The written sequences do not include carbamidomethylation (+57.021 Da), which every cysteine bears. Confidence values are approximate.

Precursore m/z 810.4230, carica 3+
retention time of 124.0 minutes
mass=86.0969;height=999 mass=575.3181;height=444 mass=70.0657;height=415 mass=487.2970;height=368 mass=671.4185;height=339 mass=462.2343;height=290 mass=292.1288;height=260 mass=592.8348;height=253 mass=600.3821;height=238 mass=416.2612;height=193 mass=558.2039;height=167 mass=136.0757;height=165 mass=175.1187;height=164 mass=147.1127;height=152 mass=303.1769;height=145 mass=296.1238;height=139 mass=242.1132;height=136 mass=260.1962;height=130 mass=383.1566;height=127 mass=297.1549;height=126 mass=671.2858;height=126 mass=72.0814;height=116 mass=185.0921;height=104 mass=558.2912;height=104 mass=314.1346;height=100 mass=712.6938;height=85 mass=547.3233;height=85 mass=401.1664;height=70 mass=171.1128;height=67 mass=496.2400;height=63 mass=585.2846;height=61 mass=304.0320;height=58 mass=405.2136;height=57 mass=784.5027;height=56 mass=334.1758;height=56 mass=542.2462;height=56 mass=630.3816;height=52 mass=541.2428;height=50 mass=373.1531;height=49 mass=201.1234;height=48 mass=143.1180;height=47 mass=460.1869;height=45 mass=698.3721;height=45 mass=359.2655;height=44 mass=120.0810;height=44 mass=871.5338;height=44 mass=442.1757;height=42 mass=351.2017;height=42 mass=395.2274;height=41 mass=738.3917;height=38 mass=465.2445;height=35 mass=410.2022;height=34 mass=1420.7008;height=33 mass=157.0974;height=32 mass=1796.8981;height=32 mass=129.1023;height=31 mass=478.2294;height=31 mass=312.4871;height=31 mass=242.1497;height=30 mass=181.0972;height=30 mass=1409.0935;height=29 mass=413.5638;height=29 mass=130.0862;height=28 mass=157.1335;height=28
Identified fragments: y1 +R = 175.1187; y2 +Q = 303.1769; y3 +L = 416.2612; y4 +A = 487.2970; y5 +L = 600.3821; y6 +A = 671.4185; y7 +L = 784.5027; y8 +S = 871.5338; y11++ +PSE = 592.8348; b2 +AV = 171.1128; b3 +Y = 334.1758; b4 +Q = 462.2343; b5 +I = 575.3181; y13-NH3++ = 698.3721; b5-NH3 = 558.2912; a2 = 143.1180; a5 = 547.3233; internal PS-CO = 157.0974; internal PS = 185.0921; internal SL = 201.1234; internal QI = 242.1497; internal YQ = 292.1288; internal PSE-H2O = 296.1238; internal PSE = 314.1346; internal PSES = 401.1664; internal YQI = 405.2136; internal PTEDD = 558.2039; internal PSESLA = 585.2846; internal PTEDDI = 671.2858; imm P = 70.0657; imm V = 72.0814; imm L/I = 86.0969; imm Y = 136.0757
Putative peptide: AVYQIPTEDDIPSESLALALQR
Probability correct: 99%
Precursor mass error: -0.6 ppm | Backbone bonds with an ion: 13 of 21 | Source protein: ubiquitinyl hydrolase 1 (CNAG_05650, J9W030) | Order not shown by the fragments: A1-V2, P6-I11, P12-E14

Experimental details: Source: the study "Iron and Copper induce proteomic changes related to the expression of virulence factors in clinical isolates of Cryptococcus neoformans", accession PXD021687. The sample was prepared from Cryptococcus neoformans VNI. Sample conditions: strain: clinical isolate 2807 (VNI); material: cytoplasmic protein extract of yeast cells; medium: minimal medium. Proteins were subjected to digestion with trypsin. The experiment used Q Exactive HF as its mass spectrometer.